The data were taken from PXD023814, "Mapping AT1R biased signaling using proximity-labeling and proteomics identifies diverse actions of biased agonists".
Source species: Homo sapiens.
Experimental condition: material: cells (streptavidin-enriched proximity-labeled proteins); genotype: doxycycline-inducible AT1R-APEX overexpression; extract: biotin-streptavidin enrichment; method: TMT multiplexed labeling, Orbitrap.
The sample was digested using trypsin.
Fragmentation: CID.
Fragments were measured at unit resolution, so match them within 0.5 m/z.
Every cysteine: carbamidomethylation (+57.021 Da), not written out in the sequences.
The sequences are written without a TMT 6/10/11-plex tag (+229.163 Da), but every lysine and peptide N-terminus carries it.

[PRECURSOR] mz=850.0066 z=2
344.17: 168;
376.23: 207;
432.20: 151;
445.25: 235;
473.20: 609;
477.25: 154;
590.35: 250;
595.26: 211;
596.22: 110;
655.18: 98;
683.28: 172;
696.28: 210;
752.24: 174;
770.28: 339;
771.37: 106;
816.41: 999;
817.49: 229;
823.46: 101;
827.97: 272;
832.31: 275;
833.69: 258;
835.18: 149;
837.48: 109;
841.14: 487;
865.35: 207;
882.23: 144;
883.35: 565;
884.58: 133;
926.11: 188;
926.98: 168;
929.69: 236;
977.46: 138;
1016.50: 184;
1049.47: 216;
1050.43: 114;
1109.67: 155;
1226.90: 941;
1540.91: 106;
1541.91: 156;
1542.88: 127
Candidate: NEPLSLPELTK
Probability: 99%
PTMs: only the fixed ones
Molecular formula: C71[13C]8H133N15[15N]2O23
Theoretical neutral mass: 1697.9969 Da
Explained intensity: 65%
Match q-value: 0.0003
Source protein: Gem-associated protein 5 (GEMIN5, Q8TEQ6)
Measured neutral mass: 1697.999 Da
Order taken from the database: P3-L4, P7-E8
Marked peaks: 816.41 -> y(5); 1226.90 -> y(9); 473.20 -> b(2); 883.35 -> b(6); 841.14 -> prec-H2O++; 770.28 -> b(5); 590.35 -> y(3); 929.69 -> y(6); 445.25 -> a(2); 817.49 -> y(5) isotope; 865.35 -> b(6)-H2O; 376.23 -> y(1); 1016.50 -> y(7); 752.24 -> b(5)-H2O; 683.28 -> b(4); 344.17 -> b(1); 1109.67 -> b(8); 477.25 -> y(2); 771.37 -> b(5) isotope